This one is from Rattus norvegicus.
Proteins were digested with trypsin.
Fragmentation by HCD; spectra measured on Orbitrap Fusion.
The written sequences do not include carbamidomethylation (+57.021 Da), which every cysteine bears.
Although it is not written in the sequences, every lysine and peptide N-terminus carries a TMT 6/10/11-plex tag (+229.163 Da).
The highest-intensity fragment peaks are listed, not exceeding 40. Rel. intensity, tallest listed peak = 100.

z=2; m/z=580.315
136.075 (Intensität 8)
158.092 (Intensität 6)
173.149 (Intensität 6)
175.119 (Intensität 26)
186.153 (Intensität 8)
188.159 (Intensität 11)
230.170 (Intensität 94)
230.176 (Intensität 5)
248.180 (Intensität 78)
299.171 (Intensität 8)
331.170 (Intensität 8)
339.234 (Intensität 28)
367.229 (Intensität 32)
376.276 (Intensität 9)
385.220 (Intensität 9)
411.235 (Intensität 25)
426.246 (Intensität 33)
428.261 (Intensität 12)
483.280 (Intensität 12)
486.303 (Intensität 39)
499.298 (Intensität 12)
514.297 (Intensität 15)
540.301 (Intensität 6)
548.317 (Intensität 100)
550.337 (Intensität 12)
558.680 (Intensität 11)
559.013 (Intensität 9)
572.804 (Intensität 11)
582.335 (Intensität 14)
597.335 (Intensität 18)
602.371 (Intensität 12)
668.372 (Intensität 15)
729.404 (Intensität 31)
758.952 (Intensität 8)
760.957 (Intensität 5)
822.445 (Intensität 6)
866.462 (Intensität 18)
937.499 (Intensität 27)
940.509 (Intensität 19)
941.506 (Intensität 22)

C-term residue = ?
R (arginine).

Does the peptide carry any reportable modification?
Yes, it bears oxidation on M3.

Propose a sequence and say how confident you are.
HFM[+15.9949]APGVR [high]

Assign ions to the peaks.
175.119 -> y1, 428.261 -> y4, 499.298 -> y5, 367.229 -> b1, 514.297 -> b2, 158.092 -> y1-NH3, 411.235 -> y4-NH3, 582.335 -> y6-CH4SO, 729.404 -> y7-CH4SO, 597.335 -> b3-CH4SO, 668.372 -> b4-CH4SO, 822.445 -> b6-CH4SO, 339.234 -> a1, 486.303 -> a2, 548.317 -> precursor-CH4SO²⁺, 230.170 -> tag ion

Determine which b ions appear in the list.
b1 and b2.